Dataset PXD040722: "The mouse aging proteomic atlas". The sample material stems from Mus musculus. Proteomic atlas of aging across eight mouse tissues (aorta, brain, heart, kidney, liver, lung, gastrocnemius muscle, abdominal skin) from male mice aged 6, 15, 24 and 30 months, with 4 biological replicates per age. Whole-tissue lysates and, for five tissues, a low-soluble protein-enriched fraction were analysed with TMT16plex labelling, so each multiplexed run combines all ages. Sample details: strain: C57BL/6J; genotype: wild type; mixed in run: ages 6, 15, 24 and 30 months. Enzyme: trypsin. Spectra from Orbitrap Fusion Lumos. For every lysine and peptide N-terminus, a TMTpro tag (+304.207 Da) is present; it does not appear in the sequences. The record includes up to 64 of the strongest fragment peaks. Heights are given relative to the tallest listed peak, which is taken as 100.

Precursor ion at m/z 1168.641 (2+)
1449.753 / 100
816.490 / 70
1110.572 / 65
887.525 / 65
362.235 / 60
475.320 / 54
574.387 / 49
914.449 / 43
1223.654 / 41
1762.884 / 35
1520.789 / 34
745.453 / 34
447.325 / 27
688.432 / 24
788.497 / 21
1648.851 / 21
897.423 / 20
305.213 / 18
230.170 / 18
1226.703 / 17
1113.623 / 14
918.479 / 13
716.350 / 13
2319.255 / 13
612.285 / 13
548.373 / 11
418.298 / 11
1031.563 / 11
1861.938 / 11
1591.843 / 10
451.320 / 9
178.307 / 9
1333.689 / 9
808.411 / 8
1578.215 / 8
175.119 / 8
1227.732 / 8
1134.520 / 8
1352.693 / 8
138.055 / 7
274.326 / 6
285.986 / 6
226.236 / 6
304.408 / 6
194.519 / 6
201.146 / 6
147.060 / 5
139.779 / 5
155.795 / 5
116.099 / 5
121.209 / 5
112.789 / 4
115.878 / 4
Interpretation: GIVNGAAPELPVPTGGPMAGAR, high
Formula: C96[13C]7H171N27[15N]2O30S
Calculated monoisotopic mass: 2335.2643 Da
Share of listed intensity explained: 77%
Backbone bonds with an ion: 13 of 21
Source protein: V-type proton ATPase subunit B, brain isoform (Atp6v1b2, P62814)
Stretches of unproven order: P11-V12, P13-T14, G15-A21
Peak identities: [(175.12, "y1"), (305.21, "intact tag"), (362.24, "b1"), (447.33, "a2"), (475.32, "b2"), (574.39, "b3"), (688.43, "b4"), (716.35, "y8"), (745.45, "b5"), (788.50, "a6"), (816.49, "b6"), (887.53, "b7"), (897.42, "y10-17"), (914.45, "y10"), (1110.57, "y12"), (1113.62, "b9"), (1223.65, "y13"), (1226.70, "b10"), (1352.69, "y14"), (1449.75, "y15"), (1520.79, "y16"), (1648.85, "y18"), (1762.88, "y19")]